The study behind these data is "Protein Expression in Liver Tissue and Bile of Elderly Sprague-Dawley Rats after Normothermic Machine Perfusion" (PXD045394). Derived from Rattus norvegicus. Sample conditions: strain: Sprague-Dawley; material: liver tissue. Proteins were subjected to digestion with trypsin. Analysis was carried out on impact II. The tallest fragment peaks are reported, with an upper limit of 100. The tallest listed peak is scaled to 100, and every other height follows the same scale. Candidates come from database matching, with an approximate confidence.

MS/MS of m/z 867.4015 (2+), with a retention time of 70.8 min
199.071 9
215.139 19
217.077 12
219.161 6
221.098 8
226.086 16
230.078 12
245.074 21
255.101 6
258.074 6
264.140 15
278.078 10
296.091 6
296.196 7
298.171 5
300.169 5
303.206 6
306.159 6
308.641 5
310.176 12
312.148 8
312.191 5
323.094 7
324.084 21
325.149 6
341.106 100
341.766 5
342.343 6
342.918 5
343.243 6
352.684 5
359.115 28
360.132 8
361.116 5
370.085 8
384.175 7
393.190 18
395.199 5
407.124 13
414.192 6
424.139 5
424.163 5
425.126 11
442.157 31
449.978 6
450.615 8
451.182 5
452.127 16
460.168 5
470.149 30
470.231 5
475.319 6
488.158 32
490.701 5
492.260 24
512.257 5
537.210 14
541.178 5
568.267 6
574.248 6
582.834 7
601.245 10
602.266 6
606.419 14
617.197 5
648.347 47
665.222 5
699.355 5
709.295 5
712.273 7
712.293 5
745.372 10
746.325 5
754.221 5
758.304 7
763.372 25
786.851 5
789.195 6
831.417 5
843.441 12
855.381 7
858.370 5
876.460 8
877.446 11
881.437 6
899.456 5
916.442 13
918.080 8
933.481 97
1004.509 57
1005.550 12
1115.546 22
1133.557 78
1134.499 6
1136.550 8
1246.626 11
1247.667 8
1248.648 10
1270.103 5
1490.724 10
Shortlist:
* ENDEIEAGIDGVVSMR: very high
Modifications: none
Calculated monoisotopic mass: 1732.7938 Da
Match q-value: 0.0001
Species: Rattus norvegicus
Residues the ladder does not order: E1-N2, G11-V12, M15-R16
Matched peaks:
226.09  b_2-H2O
230.08  internal ND
245.07  internal DE
306.16  y_2
341.11  b_3-H2O
359.12  b_3
393.19  y_3
460.17  a_4
470.15  b_4-H2O
488.16  b_4
492.26  y_4
601.25  b_5
648.35  y_6
712.27  b_6-H2O
745.37  y_7-H2O
763.37  y_7
876.46  y_8
916.44  y_9-NH3
933.48  y_9
1004.51  y_10
1115.55  y_11-H2O
1133.56  y_11
1246.63  y_12
1490.72  y_14